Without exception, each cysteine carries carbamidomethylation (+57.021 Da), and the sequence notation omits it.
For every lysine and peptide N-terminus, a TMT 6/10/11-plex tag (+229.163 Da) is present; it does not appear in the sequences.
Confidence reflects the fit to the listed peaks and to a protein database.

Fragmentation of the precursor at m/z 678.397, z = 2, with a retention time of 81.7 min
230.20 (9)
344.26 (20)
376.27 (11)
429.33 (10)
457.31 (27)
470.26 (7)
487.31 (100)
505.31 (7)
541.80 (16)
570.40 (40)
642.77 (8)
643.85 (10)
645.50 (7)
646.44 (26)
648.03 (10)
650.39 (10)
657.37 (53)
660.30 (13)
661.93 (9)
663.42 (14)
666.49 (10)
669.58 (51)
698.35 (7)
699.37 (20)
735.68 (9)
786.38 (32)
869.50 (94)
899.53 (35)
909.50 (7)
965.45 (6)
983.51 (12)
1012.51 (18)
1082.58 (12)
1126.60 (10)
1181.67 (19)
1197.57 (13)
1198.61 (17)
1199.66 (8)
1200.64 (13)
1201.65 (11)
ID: NLLSPDNVVR, 99%
PTMs: only the fixed ones
Molecular formula: C56[13C]4H103N16[15N]O18
Calculated mass: 1354.7772 Da
Bond coverage: 8 of 9
Taxon: Homo sapiens
Peptide ends: one end was not made by the enzyme
Assigned peaks:
230.20 (9) (?)
344.26 (20) (b1)
376.27 (11) (?)
429.33 (10) (a2)
457.31 (27) (b2)
470.26 (7) (y4-NH3)
487.31 (100) (y4)
505.31 (7) (?)
541.80 (16) (?)
570.40 (40) (b3)
642.77 (8) (?)
643.85 (10) (?)
645.50 (7) (?)
646.44 (26) (?)
648.03 (10) (?)
650.39 (10) (?)
657.37 (53) (b4)
660.30 (13) (?)
661.93 (9) (?)
663.42 (14) (?)
666.49 (10) (?)
669.58 (51) (parent-H2O^2)
698.35 (7) (?)
699.37 (20) (y6)
735.68 (9) (?)
786.38 (32) (y7)
869.50 (94) (b6)
899.53 (35) (y8)
909.50 (7) (?)
965.45 (6) (b7-H2O)
983.51 (12) (b7)
1012.51 (18) (y9)
1082.58 (12) (b8)
1126.60 (10) (?)
1181.67 (19) (b9)
1197.57 (13) (?)
1198.61 (17) (?)
1199.66 (8) (?)
1200.64 (13) (?)
1201.65 (11) (?)

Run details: The sample was obtained from Homo sapiens. The sample: run type: fraction series; strain: Jurkat; material: cells; health: T-cell acute lymphoblastic leukemia cell line; time: 4 hours; tmt channels: vehicle (DMSO) x3, ALV1 1 µM, ALV2 1 µM; fraction: 7. For digestion, trypsin was used. Setup: Orbitrap Fusion Lumos, CID. Fragment masses are of low resolution, good to about 0.5 m/z.